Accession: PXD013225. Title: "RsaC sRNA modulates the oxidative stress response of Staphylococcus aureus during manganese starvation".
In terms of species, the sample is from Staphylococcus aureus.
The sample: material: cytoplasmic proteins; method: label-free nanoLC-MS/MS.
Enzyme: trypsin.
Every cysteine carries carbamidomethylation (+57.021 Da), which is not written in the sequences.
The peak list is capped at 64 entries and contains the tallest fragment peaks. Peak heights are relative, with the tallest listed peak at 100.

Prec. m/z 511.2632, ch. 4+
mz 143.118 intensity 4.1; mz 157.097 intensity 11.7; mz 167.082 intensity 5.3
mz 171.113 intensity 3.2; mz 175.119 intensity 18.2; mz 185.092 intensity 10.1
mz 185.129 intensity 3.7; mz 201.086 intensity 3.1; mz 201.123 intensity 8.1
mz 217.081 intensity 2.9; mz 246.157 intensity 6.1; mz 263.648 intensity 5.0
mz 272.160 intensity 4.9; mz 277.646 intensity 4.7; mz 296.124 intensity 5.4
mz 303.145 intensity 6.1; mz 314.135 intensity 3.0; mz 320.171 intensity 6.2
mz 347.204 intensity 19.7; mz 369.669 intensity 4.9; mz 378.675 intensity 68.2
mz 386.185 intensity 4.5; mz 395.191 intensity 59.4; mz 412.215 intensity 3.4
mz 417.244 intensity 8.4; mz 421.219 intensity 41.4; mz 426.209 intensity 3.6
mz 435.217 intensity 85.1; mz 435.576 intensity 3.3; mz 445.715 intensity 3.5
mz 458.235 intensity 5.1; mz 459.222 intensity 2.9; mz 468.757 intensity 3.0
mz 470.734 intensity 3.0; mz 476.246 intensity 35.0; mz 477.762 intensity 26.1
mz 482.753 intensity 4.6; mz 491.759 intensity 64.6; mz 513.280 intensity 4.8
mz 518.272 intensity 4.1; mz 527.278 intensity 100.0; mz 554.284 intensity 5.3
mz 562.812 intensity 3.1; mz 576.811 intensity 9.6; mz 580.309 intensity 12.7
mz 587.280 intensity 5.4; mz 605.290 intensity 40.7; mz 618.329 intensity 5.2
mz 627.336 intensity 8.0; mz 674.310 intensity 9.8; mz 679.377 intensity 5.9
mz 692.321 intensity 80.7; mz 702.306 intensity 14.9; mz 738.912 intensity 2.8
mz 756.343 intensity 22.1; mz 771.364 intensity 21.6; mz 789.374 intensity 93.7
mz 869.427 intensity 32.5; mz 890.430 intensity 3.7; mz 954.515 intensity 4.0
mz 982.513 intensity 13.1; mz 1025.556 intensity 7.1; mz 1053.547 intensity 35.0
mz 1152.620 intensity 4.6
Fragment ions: y1 (175.119), y2 (246.157), y3 (347.204), y4 (476.246), y5 (605.290), y5 2+ (303.145), y6 (692.321), y7 (789.374), y7 2+ (395.191), y8 (890.430), y8 2+ (445.715), b2 (320.171), b4 (554.284), b4 2+ (277.646), b6 (756.343), b6 2+ (378.675), b7 (869.427), b7 2+ (435.217), b8 (982.513), b8 2+ (491.759), b9 (1053.547), b9 2+ (527.278), b10 (1152.620), b10 2+ (576.811), b11 2+ (627.336), y4-H2O (458.235), y4-NH3 (459.222), y5-H2O (587.280), y6-H2O (674.310), y7-H2O (771.364), y7-H2O 2+ (386.185), b6-H2O 2+ (369.669), b7-H2O 2+ (426.209), b8-H2O 2+ (482.753), b9-H2O 2+ (518.272), b11-H2O 2+ (618.329), a8 (954.515), a9 (1025.556), internal AV-CO (143.118), internal PS-CO (157.097), internal PS-H2O (167.082), internal AV (171.113), internal PS (185.092), internal IA (185.129), internal VT (201.123), internal SE (217.081), internal AVT (272.160), internal PSE-H2O (296.124), internal PSE (314.135)
Likeliest peptide: YRPHSDIIAVTPSEETAR (confidence 99%)
Mods: none
Theoretical neutral mass: 2041.0229 Da
Bond coverage: 14 of 17
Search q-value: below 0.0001
Protein match: Pyruvate kinase (pyk, Q99TG5)
Organism: Staphylococcus aureus